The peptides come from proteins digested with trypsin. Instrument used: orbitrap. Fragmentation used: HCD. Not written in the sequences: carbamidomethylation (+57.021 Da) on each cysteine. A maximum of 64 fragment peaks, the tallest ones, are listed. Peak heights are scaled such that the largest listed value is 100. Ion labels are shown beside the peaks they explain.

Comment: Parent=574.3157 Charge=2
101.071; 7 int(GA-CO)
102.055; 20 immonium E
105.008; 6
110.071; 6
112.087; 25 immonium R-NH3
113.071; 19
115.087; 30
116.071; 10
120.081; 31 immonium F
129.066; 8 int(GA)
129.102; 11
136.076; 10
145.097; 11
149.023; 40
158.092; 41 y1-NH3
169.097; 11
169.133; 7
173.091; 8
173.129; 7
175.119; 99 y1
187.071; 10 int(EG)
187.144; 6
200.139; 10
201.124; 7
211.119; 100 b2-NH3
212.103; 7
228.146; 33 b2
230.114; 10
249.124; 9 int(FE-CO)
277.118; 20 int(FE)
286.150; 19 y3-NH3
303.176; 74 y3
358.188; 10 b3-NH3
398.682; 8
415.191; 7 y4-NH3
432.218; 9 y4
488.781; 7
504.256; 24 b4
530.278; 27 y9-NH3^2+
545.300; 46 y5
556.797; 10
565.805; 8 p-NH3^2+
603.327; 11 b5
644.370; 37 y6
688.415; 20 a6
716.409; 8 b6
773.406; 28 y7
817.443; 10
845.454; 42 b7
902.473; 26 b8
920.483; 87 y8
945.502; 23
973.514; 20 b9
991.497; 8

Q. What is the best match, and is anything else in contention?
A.
1. ARFEVIEGAR (confident)

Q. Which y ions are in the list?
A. y1, y3, y4, y5, y6, y7 and y8.

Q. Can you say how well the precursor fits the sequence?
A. The error is +2.0 ppm relative to the theoretical m/z of 574.3146.

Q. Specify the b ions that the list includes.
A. b2, b4, b5, b6, b7, b8 and b9.

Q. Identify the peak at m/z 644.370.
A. m/z 644.370 = y6; the last 6 residues (VIEGAR), charge 1+.